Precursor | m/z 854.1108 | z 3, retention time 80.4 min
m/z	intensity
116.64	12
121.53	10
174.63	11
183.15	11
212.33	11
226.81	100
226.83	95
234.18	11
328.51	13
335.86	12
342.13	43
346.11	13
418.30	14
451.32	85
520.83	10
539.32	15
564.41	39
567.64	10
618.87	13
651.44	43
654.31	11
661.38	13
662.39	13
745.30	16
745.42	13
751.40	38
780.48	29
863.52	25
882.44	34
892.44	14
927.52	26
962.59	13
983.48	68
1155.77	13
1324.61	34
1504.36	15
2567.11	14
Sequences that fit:
* (tmtpro)-FSPDMTPEDPIVM(ox)ESIK(tmtpro)	99%
PTMs: a TMTpro tag on the N-terminus, oxidation on M13 and a TMTpro tag on K17
Monoisotopic mass: 2559.3098 Da
Precursor error: +0.3 ppm
Share of listed intensity explained: 53%
Cleavages seen: 10 of 16
Residues whose order the peaks leave open: F1-S2, P3-D4, P7-D9, P10-V12
Explained peaks: 342.13 (int(PED)) | 451.32 (y1) | 539.32 (b2) | 564.41 (y2) | 618.87 (y8(2+)) | 651.44 (y3) | 751.40 (b4) | 780.48 (y4) | 863.52 (y5-64) | 882.44 (b5) | 927.52 (y5) | 962.59 (y6-64) | 983.48 (b6) | 1324.61 (b9)

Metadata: Enzymatic digestion was performed using trypsin. The instrument was Orbitrap Fusion Lumos.